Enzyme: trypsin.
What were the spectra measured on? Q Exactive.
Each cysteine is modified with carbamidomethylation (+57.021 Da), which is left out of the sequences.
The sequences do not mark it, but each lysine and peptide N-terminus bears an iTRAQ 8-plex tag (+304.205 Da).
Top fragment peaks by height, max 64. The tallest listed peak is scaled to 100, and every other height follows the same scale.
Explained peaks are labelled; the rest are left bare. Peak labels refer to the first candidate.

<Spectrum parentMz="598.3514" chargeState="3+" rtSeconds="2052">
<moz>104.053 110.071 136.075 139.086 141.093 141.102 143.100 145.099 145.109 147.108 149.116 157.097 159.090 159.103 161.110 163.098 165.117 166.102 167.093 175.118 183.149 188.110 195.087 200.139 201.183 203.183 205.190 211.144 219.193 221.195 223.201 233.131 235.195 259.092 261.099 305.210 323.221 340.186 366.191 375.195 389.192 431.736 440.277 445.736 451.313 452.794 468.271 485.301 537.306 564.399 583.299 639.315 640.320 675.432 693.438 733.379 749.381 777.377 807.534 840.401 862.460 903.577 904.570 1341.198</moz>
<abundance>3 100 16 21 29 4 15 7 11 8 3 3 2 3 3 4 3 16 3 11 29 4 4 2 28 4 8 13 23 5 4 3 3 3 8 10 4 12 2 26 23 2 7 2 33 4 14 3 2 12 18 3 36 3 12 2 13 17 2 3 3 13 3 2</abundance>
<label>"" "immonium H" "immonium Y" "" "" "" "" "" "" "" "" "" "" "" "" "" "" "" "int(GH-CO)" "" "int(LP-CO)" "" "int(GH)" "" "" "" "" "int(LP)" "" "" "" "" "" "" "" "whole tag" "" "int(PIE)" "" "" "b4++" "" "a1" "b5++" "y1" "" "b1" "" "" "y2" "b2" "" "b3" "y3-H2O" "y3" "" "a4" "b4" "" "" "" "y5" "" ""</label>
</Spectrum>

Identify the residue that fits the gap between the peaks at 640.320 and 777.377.
Between the peaks lies a gap of 137.057, matching histidine (H), for which the residue mass is 137.059.

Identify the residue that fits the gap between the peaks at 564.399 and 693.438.
Here the gap is 129.039, a match for glutamate (E) with its residue mass of 129.043.

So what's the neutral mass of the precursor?
Neutral mass: 1792.032 Da; formula: (m/z − 1.00728) × 3.

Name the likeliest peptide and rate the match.
YDGHLPIEIK
How sure: firm, 99%